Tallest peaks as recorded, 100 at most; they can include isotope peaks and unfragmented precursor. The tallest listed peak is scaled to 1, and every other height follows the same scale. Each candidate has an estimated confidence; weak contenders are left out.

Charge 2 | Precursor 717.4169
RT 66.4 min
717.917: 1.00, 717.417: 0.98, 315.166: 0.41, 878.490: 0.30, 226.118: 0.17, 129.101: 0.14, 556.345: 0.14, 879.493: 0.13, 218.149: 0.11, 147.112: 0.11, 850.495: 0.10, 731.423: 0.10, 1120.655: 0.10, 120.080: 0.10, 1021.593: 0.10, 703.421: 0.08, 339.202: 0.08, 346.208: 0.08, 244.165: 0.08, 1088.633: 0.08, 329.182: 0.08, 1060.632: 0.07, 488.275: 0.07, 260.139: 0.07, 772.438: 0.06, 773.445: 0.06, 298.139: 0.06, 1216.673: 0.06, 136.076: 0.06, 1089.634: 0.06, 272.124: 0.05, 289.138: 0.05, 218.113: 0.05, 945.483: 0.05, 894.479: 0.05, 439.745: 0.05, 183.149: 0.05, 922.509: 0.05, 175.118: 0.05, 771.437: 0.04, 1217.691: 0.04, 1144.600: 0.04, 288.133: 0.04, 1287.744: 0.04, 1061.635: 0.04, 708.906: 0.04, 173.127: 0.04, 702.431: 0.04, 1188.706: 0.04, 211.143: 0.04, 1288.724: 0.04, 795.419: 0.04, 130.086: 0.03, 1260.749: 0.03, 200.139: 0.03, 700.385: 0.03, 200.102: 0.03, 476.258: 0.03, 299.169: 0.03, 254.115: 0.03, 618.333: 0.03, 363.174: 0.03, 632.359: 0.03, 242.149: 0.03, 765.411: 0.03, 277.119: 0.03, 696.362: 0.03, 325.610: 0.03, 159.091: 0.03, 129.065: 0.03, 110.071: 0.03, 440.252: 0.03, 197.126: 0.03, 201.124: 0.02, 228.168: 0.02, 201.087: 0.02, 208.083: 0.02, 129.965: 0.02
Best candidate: GRGVTFLFPIQAK
Chance of being right: 0.99
PTMs: none; Intensity explained: 62%; Cleavages seen: 7 of 12; Taxon: Homo sapiens; Order not shown by the fragments: G1-F6
Annotated peaks: 147.11 [y1], 218.15 [y2], 346.21 [y3], 556.35 [y5], 703.42 [y6], 618.33 [b6], 731.42 [b7], 878.49 [b8], 439.75 [b8(2+)], 488.28 [b9(2+)], 1088.63 [b10], 1216.67 [b11], 1287.74 [b12], 129.10 [y1-H2O], 130.09 [y1-NH3], 200.14 [y2-H2O], 201.12 [y2-NH3], 329.18 [y3-NH3], 850.50 [a8], 1060.63 [a10], 708.91 [precursor-NH3(2+)], 717.42 [precursor(2+)], 339.20 [int. PIQ], 120.08 [Imm-F], 440.25 [b8(2+) M+1], 717.92 [precursor(2+) M+1], 879.49 [b8 M+1], 1061.64 [a10 M+1], 1089.63 [b10 M+1]

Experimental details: The sample was prepared from Homo sapiens. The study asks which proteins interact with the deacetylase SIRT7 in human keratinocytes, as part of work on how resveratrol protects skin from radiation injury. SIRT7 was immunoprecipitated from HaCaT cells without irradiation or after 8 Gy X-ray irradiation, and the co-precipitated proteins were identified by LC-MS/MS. The sample: strain: HaCaT; material: keratinocyte cell lysate; medium: DMEM with 10% fetal bovine serum. The protein sample was treated with trypsin for digestion. Fragmentation by HCD; spectra measured on Orbitrap Fusion.